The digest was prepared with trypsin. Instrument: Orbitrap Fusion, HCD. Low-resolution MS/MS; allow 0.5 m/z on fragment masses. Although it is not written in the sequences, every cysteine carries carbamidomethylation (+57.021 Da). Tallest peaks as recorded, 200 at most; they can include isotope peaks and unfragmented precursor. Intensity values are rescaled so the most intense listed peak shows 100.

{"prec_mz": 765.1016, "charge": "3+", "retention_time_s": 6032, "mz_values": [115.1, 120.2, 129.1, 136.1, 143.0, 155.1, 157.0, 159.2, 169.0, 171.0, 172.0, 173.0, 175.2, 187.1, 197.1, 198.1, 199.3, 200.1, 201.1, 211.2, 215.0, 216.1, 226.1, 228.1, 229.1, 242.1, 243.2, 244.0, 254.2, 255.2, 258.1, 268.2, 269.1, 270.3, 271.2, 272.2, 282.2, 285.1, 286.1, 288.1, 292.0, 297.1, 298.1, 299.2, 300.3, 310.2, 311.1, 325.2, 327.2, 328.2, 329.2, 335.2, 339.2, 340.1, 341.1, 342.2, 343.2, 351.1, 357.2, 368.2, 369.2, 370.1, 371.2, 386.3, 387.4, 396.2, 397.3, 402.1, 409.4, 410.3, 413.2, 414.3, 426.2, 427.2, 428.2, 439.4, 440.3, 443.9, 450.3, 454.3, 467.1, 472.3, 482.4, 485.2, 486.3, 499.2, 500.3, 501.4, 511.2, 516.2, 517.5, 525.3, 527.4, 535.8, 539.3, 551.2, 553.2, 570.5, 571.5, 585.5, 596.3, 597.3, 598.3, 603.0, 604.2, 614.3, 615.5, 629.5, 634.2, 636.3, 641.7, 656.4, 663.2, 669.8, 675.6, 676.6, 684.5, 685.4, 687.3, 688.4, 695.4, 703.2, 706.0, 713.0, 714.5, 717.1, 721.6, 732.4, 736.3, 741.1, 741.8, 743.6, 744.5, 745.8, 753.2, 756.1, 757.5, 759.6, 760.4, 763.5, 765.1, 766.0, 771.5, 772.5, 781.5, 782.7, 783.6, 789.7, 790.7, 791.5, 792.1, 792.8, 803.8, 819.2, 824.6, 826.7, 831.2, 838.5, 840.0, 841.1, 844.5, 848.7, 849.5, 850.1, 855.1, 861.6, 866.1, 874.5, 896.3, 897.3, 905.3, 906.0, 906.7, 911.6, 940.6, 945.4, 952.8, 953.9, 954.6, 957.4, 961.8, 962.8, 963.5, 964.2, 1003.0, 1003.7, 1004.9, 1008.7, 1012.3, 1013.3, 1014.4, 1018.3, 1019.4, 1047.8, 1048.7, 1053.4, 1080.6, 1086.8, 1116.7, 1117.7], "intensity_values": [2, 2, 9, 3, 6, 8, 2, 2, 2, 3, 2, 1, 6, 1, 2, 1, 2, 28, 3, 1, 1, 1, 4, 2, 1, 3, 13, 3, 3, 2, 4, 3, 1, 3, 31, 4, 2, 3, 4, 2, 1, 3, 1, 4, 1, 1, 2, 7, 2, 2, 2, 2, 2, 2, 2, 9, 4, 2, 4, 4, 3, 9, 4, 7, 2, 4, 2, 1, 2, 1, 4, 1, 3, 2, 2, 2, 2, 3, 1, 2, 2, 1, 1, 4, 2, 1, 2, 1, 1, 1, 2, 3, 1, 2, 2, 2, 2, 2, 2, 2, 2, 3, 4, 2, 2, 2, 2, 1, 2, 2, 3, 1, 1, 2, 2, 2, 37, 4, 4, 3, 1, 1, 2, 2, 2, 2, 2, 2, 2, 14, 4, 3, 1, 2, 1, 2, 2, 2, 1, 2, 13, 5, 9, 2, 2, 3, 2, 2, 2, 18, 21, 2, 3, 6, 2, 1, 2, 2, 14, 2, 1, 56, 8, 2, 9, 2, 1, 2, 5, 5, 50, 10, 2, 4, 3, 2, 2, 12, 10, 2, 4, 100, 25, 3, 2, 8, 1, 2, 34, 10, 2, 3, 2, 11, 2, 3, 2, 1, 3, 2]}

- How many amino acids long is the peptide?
  22 residues in total.

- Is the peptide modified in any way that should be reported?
  Nope.

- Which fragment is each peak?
  175.2: y1
771.5: y6
684.5: y12++
741.1: y13++
791.5: y14++
848.7: y15++
905.3: y16++
962.8: y17++
1012.3: y18++
1047.8: y19++
129.1: b2
200.1: b3
271.2: b4
370.1: b5
485.2: b6
953.9: b19++
597.3: y5-H2O
342.2: a5
243.2: a4 or b6++
772.5: y6 M+1

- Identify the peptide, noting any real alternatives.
  GAAAVDLNTIPTVALDRVEVLR, very high, 99%

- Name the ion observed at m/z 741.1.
  Peak m/z 741.1 -> y13++: the last 13 residues (IPTVALDRVEVLR), charge 2+.

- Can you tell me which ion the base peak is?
  The peak at m/z 962.8 is assigned to y17++, which represents the last 17 residues (DLNTIPTVALDRVEVLR), charge 2+.